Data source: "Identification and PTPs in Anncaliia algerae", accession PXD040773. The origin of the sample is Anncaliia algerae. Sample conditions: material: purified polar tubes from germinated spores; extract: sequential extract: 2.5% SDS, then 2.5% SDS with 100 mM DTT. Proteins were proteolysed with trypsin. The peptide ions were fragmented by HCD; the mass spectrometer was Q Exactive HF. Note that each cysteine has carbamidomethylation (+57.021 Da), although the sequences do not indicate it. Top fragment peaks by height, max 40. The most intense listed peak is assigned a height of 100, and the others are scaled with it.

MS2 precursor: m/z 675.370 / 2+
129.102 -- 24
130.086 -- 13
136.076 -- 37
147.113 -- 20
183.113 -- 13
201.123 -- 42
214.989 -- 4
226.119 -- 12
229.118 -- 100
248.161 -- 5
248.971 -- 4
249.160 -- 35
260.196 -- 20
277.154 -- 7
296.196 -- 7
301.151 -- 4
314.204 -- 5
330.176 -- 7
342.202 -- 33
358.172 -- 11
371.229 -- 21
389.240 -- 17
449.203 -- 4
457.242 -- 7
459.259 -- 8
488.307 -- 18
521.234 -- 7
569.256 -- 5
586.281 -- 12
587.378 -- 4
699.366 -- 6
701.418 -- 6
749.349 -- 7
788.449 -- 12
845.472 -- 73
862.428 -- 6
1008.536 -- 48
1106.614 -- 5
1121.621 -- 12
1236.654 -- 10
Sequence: IDLYGSNVVEIK [confident]
Monoisotopic mass: 1348.7238 Da
Intensity explained: 84%
Protein match: Polar tube protein 2 (H312_03393, A0A059EWU7)
Position in protein: 175-186
Neutral mass: 1348.725 Da
Fragment assignments:
129.102 -- 24 "y1-H2O"
130.086 -- 13 "y1-NH3"
136.076 -- 37 "immonium Y"
147.113 -- 20 "y1"
183.113 -- 13 "unassigned"
201.123 -- 42 "a2"
214.989 -- 4 "unassigned"
226.119 -- 12 "unassigned"
229.118 -- 100 "b2"
248.161 -- 5 "unassigned"
248.971 -- 4 "unassigned"
249.160 -- 35 "int LY-CO"
260.196 -- 20 "y2"
277.154 -- 7 "int LY"
296.196 -- 7 "unassigned"
301.151 -- 4 "int SNV"
314.204 -- 5 "a3"
330.176 -- 7 "unassigned"
342.202 -- 33 "b3"
358.172 -- 11 "int GSNV"
371.229 -- 21 "y3-H2O"
389.240 -- 17 "y3"
449.203 -- 4 "int DLYG"
457.242 -- 7 "unassigned"
459.259 -- 8 "unassigned"
488.307 -- 18 "y4"
521.234 -- 7 "unassigned"
569.256 -- 5 "unassigned"
586.281 -- 12 "unassigned"
587.378 -- 4 "y5"
699.366 -- 6 "unassigned"
701.418 -- 6 "y6"
749.349 -- 7 "unassigned"
788.449 -- 12 "y7"
845.472 -- 73 "y8"
862.428 -- 6 "b8"
1008.536 -- 48 "y9"
1106.614 -- 5 "unassigned"
1121.621 -- 12 "y10"
1236.654 -- 10 "y11"